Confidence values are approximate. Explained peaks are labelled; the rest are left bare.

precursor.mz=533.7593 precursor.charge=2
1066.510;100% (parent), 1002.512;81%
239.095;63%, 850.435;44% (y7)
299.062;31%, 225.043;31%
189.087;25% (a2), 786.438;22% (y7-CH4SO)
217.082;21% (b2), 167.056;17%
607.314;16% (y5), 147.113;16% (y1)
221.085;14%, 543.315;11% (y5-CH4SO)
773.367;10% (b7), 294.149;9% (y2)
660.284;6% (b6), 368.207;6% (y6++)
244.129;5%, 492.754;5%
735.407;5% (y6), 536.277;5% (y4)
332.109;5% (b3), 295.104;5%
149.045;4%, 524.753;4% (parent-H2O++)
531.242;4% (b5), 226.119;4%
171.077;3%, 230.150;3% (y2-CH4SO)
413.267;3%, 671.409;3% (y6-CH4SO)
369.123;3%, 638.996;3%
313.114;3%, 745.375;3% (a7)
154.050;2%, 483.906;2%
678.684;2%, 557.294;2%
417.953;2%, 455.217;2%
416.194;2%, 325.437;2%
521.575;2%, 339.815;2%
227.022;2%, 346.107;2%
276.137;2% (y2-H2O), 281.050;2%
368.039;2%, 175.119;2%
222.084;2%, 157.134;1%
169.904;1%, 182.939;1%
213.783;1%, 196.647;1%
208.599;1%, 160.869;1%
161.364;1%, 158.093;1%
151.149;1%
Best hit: SEDKAEIM(ox)K
Certainty: 99%
Modifications: oxidation on M8
Calculated mass: 1065.5012 Da
Share of listed intensity explained: 50%
From protein: RNA-binding protein 26 (Rbm26, Q6NZN0)
Residues: 772-780
Species: Mus musculus
Observed mass: 1065.504 Da

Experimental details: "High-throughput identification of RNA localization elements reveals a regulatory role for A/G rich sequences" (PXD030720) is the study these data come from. The sample was obtained from Mus musculus. Sample conditions: material: RNA pull-down eluate from differentiated neuronal cell lysate; extract: desthiobiotinylated RNA affinity purification. Protease: trypsin. The mass spectrometer used for acquisition was Q Exactive HF. Where isotope peaks gave a fragment's charge, it was converted to its singly charged m/z.